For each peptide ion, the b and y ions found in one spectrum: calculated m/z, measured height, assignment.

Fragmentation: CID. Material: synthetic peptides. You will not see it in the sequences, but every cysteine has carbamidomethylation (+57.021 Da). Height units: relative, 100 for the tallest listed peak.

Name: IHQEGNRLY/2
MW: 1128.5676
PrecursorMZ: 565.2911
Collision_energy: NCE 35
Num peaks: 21
182.081 1 y1
251.150 61 b2
254.629 1 b4++
283.140 1 b5++
283.158 1 y4++
295.165 2 y2
311.669 1 y5++
376.190 1 y6++
379.209 17 b3
418.212 17 b7++
451.266 3 y3
508.749 98 y8++
565.273 1 b5
565.309 1 y4
622.331 19 y5
679.316 2 b6
751.373 34 y6
835.417 2 b7
879.432 100 y7
948.501 1 b8
1016.491 1 y8

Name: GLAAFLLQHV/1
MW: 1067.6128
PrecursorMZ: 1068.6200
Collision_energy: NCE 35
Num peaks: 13
313.187 1 b4
383.204 4 y3
460.255 8 b5
496.288 10 y4
573.340 26 b6
609.372 10 y5
686.424 25 b7
756.440 9 y6
814.482 17 b8
827.477 10 y7
898.515 9 y8
951.541 100 b9
1011.599 1 y9

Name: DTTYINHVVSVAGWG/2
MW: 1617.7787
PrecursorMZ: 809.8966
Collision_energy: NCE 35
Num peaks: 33
262.119 8 y2
318.130 1 b3
319.140 11 y3
390.177 39 y4
423.193 1 b7++
456.240 2 y9++
481.193 2 b4
489.246 4 y5
513.262 1 y10++
522.261 1 b9++
576.278 33 y6
594.277 3 b5
615.312 2 b11++
650.830 8 b12++
651.336 4 y12++
675.346 6 y7
679.341 24 b13++
701.859 3 y13++
708.320 2 b6
752.383 3 y14++
772.381 83 b14++
774.414 6 y8
845.379 2 b7
911.473 2 y9
944.447 7 b8
1025.516 4 y10
1043.516 78 b9
1130.548 10 b10
1138.600 3 y11
1229.616 100 b11
1300.653 49 b12
1301.664 24 y12
1357.675 33 b13

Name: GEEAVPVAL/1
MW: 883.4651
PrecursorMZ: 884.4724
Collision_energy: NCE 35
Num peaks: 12
302.207 1 y3
316.114 1 b3
387.151 3 b4
399.260 100 y4
486.219 19 b5
498.329 3 y5
569.366 1 y6
583.272 5 b6
682.341 21 b7
698.408 1 y7
753.378 47 b8
827.451 1 y8

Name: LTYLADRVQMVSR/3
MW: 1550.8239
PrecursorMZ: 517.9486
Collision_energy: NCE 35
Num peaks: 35
175.119 1 y1
181.113 1 y3++
215.139 7 b2
246.634 1 y4++
262.151 1 y2
310.663 1 y5++
360.197 6 y6++
361.219 3 y3
378.202 3 b3
417.229 2 b7++
438.248 2 y7++
466.764 5 b8++
491.286 7 b4
492.260 7 y4
495.761 8 y8++
530.793 2 b9++
531.280 27 y9++
562.324 3 b5
587.822 23 y10++
596.313 2 b10++
620.318 4 y5
645.847 1 b11++
669.353 100 y11++
677.350 1 b6
689.363 1 b12++
719.387 8 y6
719.877 8 y12++
833.452 1 b7
875.488 1 y7
932.520 1 b8
990.515 1 y8
1060.579 1 b9
1061.552 1 y9
1174.636 1 y10
1191.619 1 b10

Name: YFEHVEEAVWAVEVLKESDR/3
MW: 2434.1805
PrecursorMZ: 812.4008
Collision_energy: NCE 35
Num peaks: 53
289.124 1 b4++
290.146 1 y2
311.139 6 b2
317.661 1 y5++
374.203 1 y6++
377.178 8 y3
403.179 1 b6++
423.738 5 y7++
440.182 3 b3
488.259 8 y8++
503.219 2 b8++
506.221 28 y4
537.793 8 y9++
552.753 2 b9++
573.312 7 y10++
577.241 14 b4
634.315 36 y5
645.793 10 b10++
666.351 56 y11++
676.309 32 b5
681.312 27 b11++
715.886 11 y12++
730.846 7 b12++
747.400 36 y6
751.404 20 y13++
795.367 13 b13++
805.352 6 b6
815.925 4 y14++
844.901 4 b14++
846.468 21 y7
880.447 100 y15++
901.443 3 b15++
929.981 83 y16++
934.394 7 b7
965.491 2 b16++
975.511 35 y8
1005.431 12 b8
1030.012 9 b17++
1073.528 2 b18++
1074.579 21 y9
1104.500 30 b9
1136.566 2 y19++
1145.616 19 y10
1290.579 5 b10
1331.695 11 y11
1361.616 7 b11
1430.764 1 y12
1460.684 4 b12
1589.727 4 b13
1630.844 1 y14
1688.796 3 b14
1759.886 1 y15
1801.880 1 b15

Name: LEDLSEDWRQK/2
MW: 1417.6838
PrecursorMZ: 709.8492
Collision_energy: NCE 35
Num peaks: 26
243.134 9 b2
275.171 2 y2
358.161 43 b3
366.693 1 y5++
431.214 13 y6++
431.272 13 y3
471.245 6 b4
474.730 9 y7++
531.272 50 y8++
558.277 7 b5
572.767 1 b9++
588.786 84 y9++
617.352 100 y4
636.796 3 b10++
653.307 26 y10++
687.320 6 b6
732.379 27 y5
802.346 27 b7
861.421 27 y6
948.453 69 y7
988.426 2 b8
1061.537 12 y8
1144.527 13 b9
1176.564 17 y9
1272.585 7 b10
1305.607 1 y10

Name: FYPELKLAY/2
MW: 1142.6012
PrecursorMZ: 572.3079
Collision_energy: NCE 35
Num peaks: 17
182.081 5 y1
253.118 1 y2
311.139 25 b2
366.202 1 y3
368.716 1 y6++
408.192 1 b3
417.242 100 y7++
494.297 1 y4
498.774 1 y8++
537.234 2 b4
607.381 2 y5
650.318 1 b5
736.424 1 y6
778.413 1 b6
833.477 72 y7
891.497 2 b7
962.535 7 b8

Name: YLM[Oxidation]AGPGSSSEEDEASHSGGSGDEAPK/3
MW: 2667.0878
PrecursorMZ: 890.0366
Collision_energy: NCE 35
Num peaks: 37
277.155 2 b2
315.203 1 y3
380.677 1 y8++
424.190 7 b3
444.245 3 y4
495.227 4 b4
521.233 1 y11++
552.249 14 b5
559.272 1 y5
564.749 2 y12++
600.268 1 y13++
616.294 1 y6
649.301 1 b6
664.789 1 y14++
703.326 1 y7
706.323 1 b7
722.303 3 y15++
793.355 1 b8
817.369 3 y9
851.345 2 y17++
894.861 2 y18++
904.401 3 y10
926.371 1 b18++
938.377 10 y19++
981.893 7 y20++
983.392 1 b20++
1041.460 3 y11
1058.931 100 y22++
1122.960 64 y24++
1128.492 1 y12
1199.529 1 y13
1212.972 2 b25++
1225.504 1 b12
1328.571 1 y14
1469.574 1 b14
1572.641 1 y16
1875.748 1 y19

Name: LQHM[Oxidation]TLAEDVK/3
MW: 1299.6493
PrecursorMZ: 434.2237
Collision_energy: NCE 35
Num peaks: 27
147.113 9 y1
181.108 1 y3++
242.150 3 b2
246.181 62 y2
263.626 2 b4++
281.148 2 y5++
314.150 17 b5++
370.692 18 b6++
379.209 10 b3
388.213 3 y7++
461.731 5 y8++
470.731 3 b8++
490.251 14 y4
526.244 36 b4
528.245 100 b9++
530.261 13 y9++
561.288 63 y5
577.779 14 b10++
594.290 7 y10++
627.292 11 b5
674.372 6 y6
740.376 7 b6
775.420 1 y7
811.413 3 b7
922.455 1 y8
940.456 1 b8
1055.483 1 b9

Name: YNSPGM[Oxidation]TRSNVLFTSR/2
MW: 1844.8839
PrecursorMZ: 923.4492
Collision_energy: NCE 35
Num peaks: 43
262.151 5 y2
278.114 8 b2
363.199 26 y3
365.146 11 b3
462.198 5 b4
462.206 5 b8++
462.251 5 y8++
510.267 64 y4
519.220 7 b5
540.301 45 y9++
562.743 6 b10++
590.825 33 y10++
612.277 7 b11++
623.351 53 y5
664.343 6 y11++
666.255 10 b6
668.819 4 b12++
692.854 11 y12++
722.420 31 y6
741.380 100 y13++
742.354 12 b13++
767.303 52 b7
784.896 54 y14++
792.877 10 b14++
836.393 53 b15++
836.462 53 y7
841.918 21 y15++
923.404 11 b8
923.495 11 y8
1010.436 9 b9
1079.596 8 y9
1124.479 16 b10
1180.643 7 y10
1223.547 26 b11
1327.679 1 y11
1336.631 46 b12
1384.700 2 y12
1481.753 2 y13
1483.700 25 b13
1568.785 1 y14
1584.748 9 b14
1671.780 32 b15
1682.828 2 y15

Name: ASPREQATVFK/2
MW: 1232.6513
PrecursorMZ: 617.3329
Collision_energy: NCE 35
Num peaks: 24
256.129 1 b3
283.171 1 y5++
294.181 40 y2
335.169 1 b6++
370.688 1 b7++
393.250 9 y3
412.230 9 b4
421.212 3 b8++
470.746 6 b9++
494.297 9 y4
538.298 33 y9++
541.273 6 b5
544.280 3 b10++
565.334 6 y5
581.814 3 y10++
669.331 8 b6
693.393 4 y6
740.369 10 b7
822.436 4 y7
841.416 20 b8
940.485 100 b9
978.537 1 y8
1075.589 4 y9
1087.553 49 b10

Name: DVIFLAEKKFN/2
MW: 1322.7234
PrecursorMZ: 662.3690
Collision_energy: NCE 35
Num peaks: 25
215.103 28 b2
280.129 16 y2
328.187 48 b3
333.184 1 y5++
368.703 5 y6++
408.224 20 y3
425.245 9 y7++
475.255 45 b4
498.779 60 y8++
522.808 2 b9++
536.319 44 y4
555.321 79 y9++
588.339 29 b5
596.342 62 b10++
659.376 1 b6
665.362 5 y5
736.399 100 y6
788.419 22 b7
849.483 65 y7
916.514 4 b8
996.551 59 y8
1044.609 36 b9
1109.635 14 y9
1191.677 5 b10
1208.704 1 y10